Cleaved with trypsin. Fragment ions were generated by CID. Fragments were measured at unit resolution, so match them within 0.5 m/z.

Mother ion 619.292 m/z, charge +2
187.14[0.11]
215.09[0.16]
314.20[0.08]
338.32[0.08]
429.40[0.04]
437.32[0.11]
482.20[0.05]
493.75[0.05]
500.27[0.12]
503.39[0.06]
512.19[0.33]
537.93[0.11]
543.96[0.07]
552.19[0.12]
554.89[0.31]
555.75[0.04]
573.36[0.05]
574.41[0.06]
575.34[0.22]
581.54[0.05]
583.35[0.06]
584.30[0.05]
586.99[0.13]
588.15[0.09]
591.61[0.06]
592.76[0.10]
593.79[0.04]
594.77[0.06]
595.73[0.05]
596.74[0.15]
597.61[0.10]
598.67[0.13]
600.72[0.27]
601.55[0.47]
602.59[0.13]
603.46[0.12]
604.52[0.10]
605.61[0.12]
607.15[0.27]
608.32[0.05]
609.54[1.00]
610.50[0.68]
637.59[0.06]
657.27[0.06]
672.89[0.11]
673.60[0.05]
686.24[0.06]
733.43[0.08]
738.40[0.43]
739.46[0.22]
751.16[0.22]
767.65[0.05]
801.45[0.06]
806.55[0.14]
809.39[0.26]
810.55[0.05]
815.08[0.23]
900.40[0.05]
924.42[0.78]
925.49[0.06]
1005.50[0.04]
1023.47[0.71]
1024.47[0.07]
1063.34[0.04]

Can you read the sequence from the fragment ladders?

A precursor at m/z 619.292 with charge 2+ means a neutral mass of 1236.569 Da.

y ions: C-terminus first, starting mass water plus a proton (19.018):
y2 338.32: +319.30 = possibly R + Y
y3 437.32: +99.00 = V
y4 552.19: +114.87 = D
y? 738.40: +186.21 = possibly W, or A + D, or E + G, or S + V
y? 809.39: +70.99 = A
y? 924.42: +115.03 = D
y? 1023.47: +99.05 = V
Whole peptide (MH+) minus the last y ion: 214.11 = possibly D + V, or L/I + T

b series read N-terminus first; origin at a proton (1.007):
b2 215.09: +214.08 = possibly D + V, or L/I + T
b3 314.20: +99.11 = V
b4 429.40: +115.20 = D
b5 500.27: +70.87 = A
b? 686.24: +185.97 = possibly W, or A + D, or E + G, or S + V
b? 801.45: +115.21 = D
b? 900.40: +98.95 = V
b? 1063.34: +162.94 = perhaps Y
Remaining mass between the last b ion and MH+ - H2O: 156.23 = R

Partial sequence: (214.08 Da)VDA(185.97 Da)DV(162.94 Da)R.

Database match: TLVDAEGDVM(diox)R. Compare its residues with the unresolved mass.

214.08: TL, 214.132 by calculation
185.97: EG, 186.064 by calculation
162.94: M(diox), 163.030 by calculation
Whole peptide: calculated 1236.566 Da, measured 1236.569.

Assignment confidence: 90%
Assignments:
| m/z | ion |
|---|---|
| 187.14 | a2 |
| 215.09 | b2 |
| 314.20 | b3 |
| 338.32 | y2 |
| 429.40 | b4 |
| 437.32 | y3 |
| 482.20 | b5-H2O |
| 500.27 | b5 |
| 512.19 | y9(2+) |
| 552.19 | y4 |
| 686.24 | b7 |
| 738.40 | y6 |
| 739.46 | y6 isotope |
| 801.45 | b8 |
| 809.39 | y7 |
| 810.55 | y7 isotope |
| 900.40 | b9 |
| 924.42 | y8 |
| 925.49 | y8 isotope |
| 1005.50 | y9-H2O |
| 1023.47 | y9 |
| 1024.47 | y9 isotope |
| 1063.34 | b10 |